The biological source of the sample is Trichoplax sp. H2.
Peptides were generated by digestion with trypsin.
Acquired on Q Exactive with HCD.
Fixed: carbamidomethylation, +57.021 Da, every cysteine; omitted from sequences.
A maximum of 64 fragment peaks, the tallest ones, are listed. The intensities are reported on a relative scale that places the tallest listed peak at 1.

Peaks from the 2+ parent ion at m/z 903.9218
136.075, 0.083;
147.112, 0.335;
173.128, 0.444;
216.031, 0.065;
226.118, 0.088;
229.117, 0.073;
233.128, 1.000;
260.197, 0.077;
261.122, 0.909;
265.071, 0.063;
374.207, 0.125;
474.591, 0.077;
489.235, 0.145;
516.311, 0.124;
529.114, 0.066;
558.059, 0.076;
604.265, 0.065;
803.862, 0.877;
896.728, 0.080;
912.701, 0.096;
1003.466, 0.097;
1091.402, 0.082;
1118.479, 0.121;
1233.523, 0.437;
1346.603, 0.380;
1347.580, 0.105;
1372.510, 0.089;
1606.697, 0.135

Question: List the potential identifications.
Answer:
1) SLPYLDDENEDQQLK | 99%

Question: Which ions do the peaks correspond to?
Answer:
136.075 Y immonium
147.112 y1
173.128 a2
229.117 int LD
233.128 int PY-CO
260.197 y2
261.122 int PY
374.207 int LPY
489.235 int PYLD
516.311 y4
803.862 y13^2
1003.466 y8
1118.479 y9
1233.523 y10
1346.603 y11
1606.697 y13

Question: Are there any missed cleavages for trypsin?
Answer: No missed sites.

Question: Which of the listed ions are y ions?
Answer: y1, y2, y4, y8, y9, y10, y11 and y13.

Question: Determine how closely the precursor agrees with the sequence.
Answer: Error -1.6 ppm vs. calculated m/z 903.9232.

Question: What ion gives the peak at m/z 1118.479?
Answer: At m/z 1118.479: y9, corresponding to the last 9 residues (DENEDQQLK), charge 1+.